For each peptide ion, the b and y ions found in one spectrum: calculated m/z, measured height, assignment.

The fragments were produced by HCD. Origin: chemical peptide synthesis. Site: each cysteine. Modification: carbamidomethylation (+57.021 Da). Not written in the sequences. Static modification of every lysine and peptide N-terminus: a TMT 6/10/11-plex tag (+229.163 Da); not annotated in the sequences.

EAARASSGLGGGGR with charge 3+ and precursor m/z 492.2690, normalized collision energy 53
[175.1190,70] <y1+>,
[232.1404,6] <y2+>,
[289.1619,7] <y3+>,
[329.1977,11] <b4++>,
[346.1833,14] <y4+>,
[359.2128,86] <b1+>,
[364.7163,2] <b5++>,
[403.2048,70] <y5+>,
[430.2499,100] <b2+>,
[451.7483,2] <b7++>,
[480.2590,37] <b8++>,
[501.2870,52] <b3+>,
[516.2889,16] <y6+>,
[536.8011,6] <b9++>,
[558.7971,4] <y13++>,
[565.3118,4] <b10++>,
[573.3104,28] <y7+>,
[622.3333,2] <b12++>,
[660.3423,19] <y8+>,
[747.3744,16] <y9+>,
[818.4115,14] <y10+>,
[959.5108,2] <b8+>

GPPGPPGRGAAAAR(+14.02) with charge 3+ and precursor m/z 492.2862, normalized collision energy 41
[189.1346,28] <y1+>,
[260.1717,2] <y2+>,
[287.1917,41] <b1+>,
[331.2088,1] <y3+>,
[343.7065,1] <y7++>,
[384.2444,17] <b2+>,
[402.2459,3] <y4+>,
[420.7436,3] <y9++>,
[469.2700,5] <y10++>,
[473.2831,5] <y5+>,
[481.2972,1] <b3+>,
[497.7807,5] <y11++>,
[530.3045,16] <y6+>,
[537.3063,4] <b10++>,
[538.3187,100] <b4+>,
[546.3071,12] <y12++>,
[572.8249,11] <b11++>,
[594.8334,17] <y13++>,
[608.3434,10] <b12++>,
[643.8620,2] <b13++>,
[789.4457,2] <b7+>,
[1091.6068,1] <y12+>

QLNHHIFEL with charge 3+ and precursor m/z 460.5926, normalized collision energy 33
[120.0811,31] <immonium F>,
[132.1019,23] <y1+>,
[358.2288,5] <b1+>,
[361.7110,9] <b4++>,
[430.2404,100] <b5++>,
[471.3128,3] <b2+>,
[486.7825,45] <b6++>,
[560.3167,18] <b7++>,
[585.3558,9] <b3+>,
[624.8380,9] <b8++>,
[722.4147,58] <b4+>,
[859.4736,2] <b5+>